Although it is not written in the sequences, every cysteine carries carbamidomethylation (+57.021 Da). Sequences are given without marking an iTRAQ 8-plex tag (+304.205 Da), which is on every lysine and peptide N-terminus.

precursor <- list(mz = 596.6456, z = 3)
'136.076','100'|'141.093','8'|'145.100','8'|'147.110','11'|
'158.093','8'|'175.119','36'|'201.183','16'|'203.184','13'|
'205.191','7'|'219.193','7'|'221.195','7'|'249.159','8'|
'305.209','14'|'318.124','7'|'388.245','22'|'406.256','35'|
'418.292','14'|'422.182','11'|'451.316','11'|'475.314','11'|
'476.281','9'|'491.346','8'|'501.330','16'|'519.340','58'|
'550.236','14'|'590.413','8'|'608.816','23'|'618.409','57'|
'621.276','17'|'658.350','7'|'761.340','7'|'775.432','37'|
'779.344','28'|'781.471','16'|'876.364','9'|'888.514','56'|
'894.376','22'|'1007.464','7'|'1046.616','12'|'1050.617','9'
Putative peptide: TIVYLDGTAQSCR (99%)
Modified residues: only the fixed ones
Chemical formula: C69[13C]7H126N21[15N]O25S
Calculated mass: 1786.9190 Da
Bond coverage: 10 of 12
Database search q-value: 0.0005
Source protein: 5'-nucleotidase (NT5E, A0A452E4U4)
Position in protein: 342-354
Protein's organism: Capra hircus
Precursor neutral mass: 1786.915 Da
Fragment assignments:
| m/z | ion |
|---|---|
| 136.076 | immonium Y |
| 158.093 | y1-NH3 |
| 175.119 | y1 |
| 305.209 | cleaved tag |
| 318.124 | y2-NH3 |
| 406.256 | b1 |
| 422.182 | y3 |
| 491.346 | a2 |
| 501.330 | b2-H2O |
| 519.340 | b2 |
| 550.236 | y4 |
| 590.413 | a3 |
| 618.409 | b3 |
| 621.276 | y5 |
| 761.340 | y7-H2O |
| 779.344 | y7 |
| 781.471 | b4 |
| 876.364 | y8-H2O |
| 894.376 | y8 |
| 1007.464 | y9 |

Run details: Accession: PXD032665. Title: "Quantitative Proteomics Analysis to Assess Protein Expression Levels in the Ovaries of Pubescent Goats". This sample is of Capra hircus origin. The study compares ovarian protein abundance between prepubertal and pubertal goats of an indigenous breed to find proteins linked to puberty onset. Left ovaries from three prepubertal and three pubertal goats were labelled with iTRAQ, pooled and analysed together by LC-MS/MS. Conditions of this sample: strain: Anhui white goat; material: ovary; itraq mix: prepubertal and pubertal ovaries. Proteolysis was carried out with trypsin. The instrument was Q Exactive HF.